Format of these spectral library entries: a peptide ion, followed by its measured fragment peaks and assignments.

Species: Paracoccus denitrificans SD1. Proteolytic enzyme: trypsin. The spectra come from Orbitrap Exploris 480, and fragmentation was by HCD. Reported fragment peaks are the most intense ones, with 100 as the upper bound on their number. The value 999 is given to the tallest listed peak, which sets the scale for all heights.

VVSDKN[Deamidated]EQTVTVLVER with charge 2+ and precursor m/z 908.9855
m/z 129.102: 391 / m/z 130.407: 20 / m/z 143.175: 17 / m/z 143.188: 50 / m/z 143.299: 17 /
m/z 171.149: 213 = a2 / m/z 175.119: 150 = y1 / m/z 199.144: 203 = b2 / m/z 226.118: 75 / m/z 244.129: 123 = DK internal /
m/z 286.176: 46 = b3 / m/z 287.134: 19 = y2-NH3 / m/z 302.134: 18 = VSD internal / m/z 304.161: 82 = y2 / m/z 313.150: 98 = SDK-H2O internal /
m/z 331.161: 172 = SDK internal / m/z 383.192: 24 = b4-H2O / m/z 401.202: 106 = b4 / m/z 403.230: 89 = y3 / m/z 430.229: 21 = VSDK internal /
m/z 446.187: 78 = SDKN[Deamidated] internal / m/z 511.286: 20 = b5-H2O / m/z 516.314: 148 = y4 / m/z 529.298: 140 = b5 / m/z 545.253: 21 /
m/z 547.309: 43 / m/z 575.229: 34 / m/z 615.380: 52 = y5 / m/z 626.313: 34 = b6-H2O / m/z 644.324: 187 = b6 /
m/z 700.377: 26 = y12-NH3^2 / m/z 703.289: 18 / m/z 708.888: 310 = y12^2 / m/z 716.430: 205 = y6 / m/z 755.358: 38 = b7-H2O /
m/z 757.397: 21 / m/z 766.402: 145 = y13^2 / m/z 773.367: 88 = b7 / m/z 800.912: 91 = y14-H2O^2 / m/z 809.917: 624 = y14^2 /
m/z 815.496: 101 = y7 / m/z 850.443: 25 = y15-H2O^2 / m/z 859.452: 136 = y15^2 / m/z 883.440: 10 / m/z 887.477: 10 /
m/z 890.977: 24 / m/z 891.468: 45 / m/z 899.980: 224 = prec-H2O^2 / m/z 901.427: 43 = b8 / m/z 916.546: 188 = y8 /
m/z 1002.470: 25 = b9 / m/z 1044.604: 294 = y9 / m/z 1083.538: 21 = b10-H2O / m/z 1101.543: 28 = b10 / m/z 1102.562: 10 /
m/z 1103.511: 17 / m/z 1155.624: 31 / m/z 1173.647: 409 = y10 / m/z 1242.657: 45 / m/z 1270.666: 56 = y11-H2O /
m/z 1271.655: 59 = y11-NH3 / m/z 1287.680: 29 / m/z 1288.674: 999 = y11 / m/z 1301.656: 27 = b12 / m/z 1414.743: 23 = b13 /
m/z 1416.771: 73 = y12 / m/z 1531.799: 34 = y13 / m/z 1618.835: 132 = y14 / m/z 1619.812: 74 / m/z 1642.835: 19
Certainty: 0.99

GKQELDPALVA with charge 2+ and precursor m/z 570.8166
m/z 84.045: 50 = imm E-H2O / m/z 84.081: 86 = imm K-NH3 / m/z 86.097: 999 = imm L/I / m/z 88.040: 27 = imm D / m/z 90.056: 19 = y1 /
m/z 93.270: 26 / m/z 97.362: 28 / m/z 101.071: 47 = imm Q / m/z 102.055: 52 = imm E / m/z 105.835: 27 /
m/z 110.072: 63 / m/z 115.087: 33 / m/z 116.071: 31 / m/z 120.081: 48 / m/z 129.066: 10 /
m/z 129.102: 131 / m/z 130.086: 35 / m/z 136.076: 54 / m/z 141.102: 36 / m/z 143.118: 69 /
m/z 147.113: 93 / m/z 155.082: 34 / m/z 157.134: 103 = AL-CO internal / m/z 169.097: 63 = b2-NH3 / m/z 171.113: 58 = y2-H2O /
m/z 175.119: 42 / m/z 177.087: 34 / m/z 185.128: 154 = AL internal / m/z 185.165: 83 = LV-CO internal / m/z 186.122: 60 = b2 /
m/z 189.123: 427 = y2 / m/z 189.141: 10 / m/z 197.129: 28 / m/z 201.123: 10 = LD-CO internal / m/z 213.087: 22 = DP internal /
m/z 213.160: 73 = LV internal / m/z 214.119: 12 / m/z 215.139: 66 = EL-CO internal / m/z 228.134: 11 / m/z 229.119: 24 = LD internal /
m/z 239.176: 20 / m/z 242.150: 23 / m/z 243.134: 26 = EL internal / m/z 244.165: 49 / m/z 258.109: 28 = QE internal /
m/z 260.197: 44 / m/z 268.164: 11 / m/z 282.180: 72 = PAL internal / m/z 284.123: 65 = DPA internal / m/z 284.196: 32 = y3-H2O /
m/z 311.172: 23 / m/z 328.075: 10 / m/z 338.135: 11 / m/z 353.255: 10 / m/z 354.215: 11 /
m/z 357.250: 88 / m/z 371.194: 28 = QEL internal / m/z 384.696: 47 = b7^2 / m/z 395.154: 18 / m/z 397.209: 61 = LDPA internal /
m/z 406.218: 33 / m/z 413.165: 36 / m/z 420.217: 77 = b8^2 / m/z 436.202: 10 / m/z 442.241: 43 /
m/z 443.220: 36 = b4 / m/z 454.248: 29 / m/z 457.243: 32 / m/z 462.760: 44 / m/z 467.297: 32 /
m/z 468.202: 12 / m/z 476.757: 52 = b9^2 / m/z 486.221: 22 = QELD internal / m/z 529.311: 38 / m/z 542.302: 35 = y10^2 /
m/z 556.310: 57 = b5 / m/z 612.287: 11 / m/z 612.781: 20 / m/z 653.322: 46 = b6-H2O / m/z 654.313: 24 = b6-NH3 /
m/z 669.388: 11 / m/z 671.333: 127 = b6 / m/z 697.346: 26 / m/z 699.400: 21 / m/z 724.387: 25 /
m/z 739.395: 20 / m/z 767.395: 25 / m/z 784.410: 49 / m/z 785.405: 65 / m/z 839.424: 477 = b8 /
m/z 855.441: 40 / m/z 856.441: 91 / m/z 924.514: 25 = a9 / m/z 934.497: 31 = b9-H2O / m/z 952.509: 530 = b9 /
m/z 955.508: 59 = y9 / m/z 1026.550: 40
Certainty: 0.99

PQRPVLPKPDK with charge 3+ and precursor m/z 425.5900
m/z 88.040: 139 = imm D / m/z 97.363: 92 / m/z 104.054: 154 / m/z 106.050: 300 / m/z 110.072: 316 /
m/z 112.087: 22 = imm R-NH3 / m/z 115.087: 45 / m/z 120.082: 39 / m/z 120.217: 22 / m/z 127.087: 50 /
m/z 129.102: 779 = y1-H2O / m/z 130.087: 258 = y1-NH3 / m/z 136.076: 380 / m/z 147.113: 384 = y1 / m/z 155.059: 21 /
m/z 159.553: 24 / m/z 169.133: 39 / m/z 175.089: 151 / m/z 175.119: 98 / m/z 177.086: 53 /
m/z 183.440: 21 / m/z 191.613: 35 = b3^2 / m/z 203.066: 51 / m/z 203.084: 69 / m/z 209.141: 87 /
m/z 211.141: 27 / m/z 213.087: 101 = PD internal / m/z 226.118: 82 = b2 / m/z 226.156: 339 = PK internal / m/z 231.098: 166 /
m/z 233.132: 132 / m/z 237.134: 151 / m/z 237.649: 28 / m/z 240.141: 53 = b4^2 / m/z 241.118: 25 /
m/z 244.128: 24 = y2-H2O / m/z 262.139: 104 = y2 / m/z 267.106: 22 / m/z 267.163: 33 / m/z 275.677: 612 /
m/z 283.668: 51 = y5-H2O^2 / m/z 285.168: 29 = QR internal / m/z 289.183: 21 / m/z 289.674: 704 = b5^2 / m/z 292.674: 186 = y5^2 /
m/z 332.218: 406 / m/z 333.180: 34 / m/z 341.181: 200 = y3-H2O / m/z 346.216: 371 = b6^2 / m/z 359.192: 999 = y3 /
m/z 368.697: 35 / m/z 376.706: 25 / m/z 382.220: 112 = b3 / m/z 382.894: 124 / m/z 413.910: 43 /
m/z 414.244: 44 / m/z 419.586: 167 = prec-H2O^3 / m/z 420.247: 78 / m/z 438.235: 84 = PKPD internal / m/z 456.249: 45 /
m/z 465.248: 33 / m/z 466.247: 109 / m/z 482.235: 81 / m/z 484.239: 40 / m/z 487.287: 46 = y4 /
m/z 502.295: 29 / m/z 516.310: 34 / m/z 516.807: 43 / m/z 525.323: 38 = y9^2 / m/z 550.345: 129 = a5 /
m/z 564.827: 103 = b10^2 / m/z 573.832: 82 / m/z 578.340: 633 = b5 / m/z 580.847: 135 = y10-NH3^2 / m/z 584.340: 463 = y5 /
m/z 589.357: 355 = y10^2 / m/z 590.318: 155 / m/z 594.372: 50 / m/z 613.786: 32 / m/z 614.289: 36 /
m/z 644.783: 28 / m/z 645.300: 53 / m/z 646.301: 118 / m/z 647.302: 155 / m/z 663.429: 125 = a6 /
m/z 666.044: 28 / m/z 691.423: 455 = b6 / m/z 697.420: 32 = y6 / m/z 716.338: 41 / m/z 718.337: 126 /
m/z 721.214: 24 / m/z 819.519: 93 / m/z 916.572: 52 = b8
Certainty: 0.99